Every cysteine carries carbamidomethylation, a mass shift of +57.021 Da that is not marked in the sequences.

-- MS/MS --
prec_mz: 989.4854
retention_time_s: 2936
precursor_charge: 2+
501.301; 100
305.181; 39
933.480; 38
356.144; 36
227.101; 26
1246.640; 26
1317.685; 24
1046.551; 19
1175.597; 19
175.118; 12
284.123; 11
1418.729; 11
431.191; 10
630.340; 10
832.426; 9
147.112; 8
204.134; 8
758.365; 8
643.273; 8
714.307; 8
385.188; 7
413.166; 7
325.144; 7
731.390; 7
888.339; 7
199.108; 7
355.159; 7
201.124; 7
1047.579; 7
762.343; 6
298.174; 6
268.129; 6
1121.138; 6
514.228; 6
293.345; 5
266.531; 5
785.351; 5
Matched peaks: 147.11 [y1+ +K] | 204.13 [y2+ +G] | 305.18 [y3+ +T] | 501.30 [y5+ +PV] | 630.34 [y6+ +E] | 731.39 [y7+ +T] | 933.48 [y9+ +TT] | 1246.64 [y12+ +AEI] | 1317.69 [y13+ +A] | 1418.73 [y14+ +T] | 431.19 [b4+] | 643.27 [b6-H2O+] | 714.31 [b7-H2O+] | 785.35 [b8-H2O+] | 199.11 [int(PE-CO)] | 201.12 [int(VT)] | 227.10 [int(PE)] | 284.12 [int(GPE)] | 298.17 [int(PVT)] | 356.14 [int(PEE)] | 413.17 [int(GPEE)]
Potential peptides: {"FGPEETAAEITTTEPVTGK": 0.99}
Mass error: -0.8 ppm
Intensity explained: 75%
Protein match: Divinyl chlorophyllide a 8-vinyl-reductase, chloroplastic (PHATRDRAFT_30690, B7GC47)
Position in protein: 373-391

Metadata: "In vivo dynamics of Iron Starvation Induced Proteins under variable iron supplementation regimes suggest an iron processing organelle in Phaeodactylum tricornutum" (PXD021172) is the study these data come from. Species sampled: Phaeodactylum tricornutum. Sample details: material: cells. Proteins were cut into peptides with trypsin. The data come from Q Exactive Plus.